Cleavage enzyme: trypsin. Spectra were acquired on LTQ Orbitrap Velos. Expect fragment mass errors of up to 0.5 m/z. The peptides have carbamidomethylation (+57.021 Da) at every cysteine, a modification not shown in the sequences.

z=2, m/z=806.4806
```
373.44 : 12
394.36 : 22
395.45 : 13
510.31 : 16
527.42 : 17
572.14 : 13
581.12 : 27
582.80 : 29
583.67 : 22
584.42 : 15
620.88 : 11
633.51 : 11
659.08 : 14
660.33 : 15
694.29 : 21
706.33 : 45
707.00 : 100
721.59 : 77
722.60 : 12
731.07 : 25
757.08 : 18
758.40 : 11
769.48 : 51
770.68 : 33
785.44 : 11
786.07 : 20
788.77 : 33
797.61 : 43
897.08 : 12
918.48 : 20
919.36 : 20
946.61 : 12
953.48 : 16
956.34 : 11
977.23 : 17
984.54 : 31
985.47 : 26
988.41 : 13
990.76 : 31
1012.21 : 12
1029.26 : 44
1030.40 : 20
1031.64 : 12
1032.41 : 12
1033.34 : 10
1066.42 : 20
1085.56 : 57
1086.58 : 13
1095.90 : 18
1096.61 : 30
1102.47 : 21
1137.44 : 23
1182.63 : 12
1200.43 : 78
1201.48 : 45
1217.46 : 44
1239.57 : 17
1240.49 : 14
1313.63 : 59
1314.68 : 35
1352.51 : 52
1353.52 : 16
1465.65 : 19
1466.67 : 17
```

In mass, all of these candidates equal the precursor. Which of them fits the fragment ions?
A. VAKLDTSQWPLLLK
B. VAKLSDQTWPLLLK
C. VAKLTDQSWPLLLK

Answer: A
Matched ions (b and y): 15 for A, 11 for B and 12 for C.

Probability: 99%
Peak annotations: 373.44: y3, 394.36: b4-H2O, 510.31: b5-NH3, 527.42: b5, 721.59: y12 2+, 757.08: y13 2+, 769.48: y6, 770.68: y6 isotope, 797.61: parent-H2O 2+, 984.54: y8, 1029.26: b9, 1030.40: b9 isotope, 1085.56: y9, 1086.58: y9 isotope, 1182.63: y10-H2O, 1200.43: y10, 1201.48: y10 isotope, 1239.57: b11, 1240.49: b11 isotope, 1313.63: y11, 1314.68: y11 isotope, 1352.51: b12, 1353.52: b12 isotope, 1465.65: b13, 1466.67: b13 isotope